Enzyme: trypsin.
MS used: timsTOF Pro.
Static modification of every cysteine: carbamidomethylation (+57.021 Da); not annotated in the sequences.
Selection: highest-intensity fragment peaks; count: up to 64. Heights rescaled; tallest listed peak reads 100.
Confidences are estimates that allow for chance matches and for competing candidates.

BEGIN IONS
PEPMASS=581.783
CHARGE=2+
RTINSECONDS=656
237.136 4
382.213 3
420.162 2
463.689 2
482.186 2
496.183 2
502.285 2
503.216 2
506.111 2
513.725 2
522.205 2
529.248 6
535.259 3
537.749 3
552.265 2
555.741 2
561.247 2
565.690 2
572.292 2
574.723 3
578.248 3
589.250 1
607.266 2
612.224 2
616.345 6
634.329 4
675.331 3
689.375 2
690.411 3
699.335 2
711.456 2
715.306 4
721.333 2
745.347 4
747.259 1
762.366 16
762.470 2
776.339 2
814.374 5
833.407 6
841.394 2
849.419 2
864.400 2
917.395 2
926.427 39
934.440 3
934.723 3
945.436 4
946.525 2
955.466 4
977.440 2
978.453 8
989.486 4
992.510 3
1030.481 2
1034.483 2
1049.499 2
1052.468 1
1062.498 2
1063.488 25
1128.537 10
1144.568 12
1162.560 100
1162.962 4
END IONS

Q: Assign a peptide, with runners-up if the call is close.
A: VHYEVGEMAK
Conf.: almost certain, 99%

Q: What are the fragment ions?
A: 535.259: y5, 634.329: y6, 926.427: y8, 1063.488: y9, 237.136: b2, 529.248: b4, 814.374: b7, 945.436: b8, 745.347: y7-H2O, 1162.560: prec

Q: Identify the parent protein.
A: Dihydrolipoamide acetyltransferase component of pyruvate dehydrogenase complex (L917_04039, W2LR07), residues 89 to 98; number of other genes with the same peptide: 3.

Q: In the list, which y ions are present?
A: y5, y6, y8 and y9.

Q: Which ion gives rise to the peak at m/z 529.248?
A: m/z 529.248 represents b4, namely the first 4 residues (VHYE), charge 1+.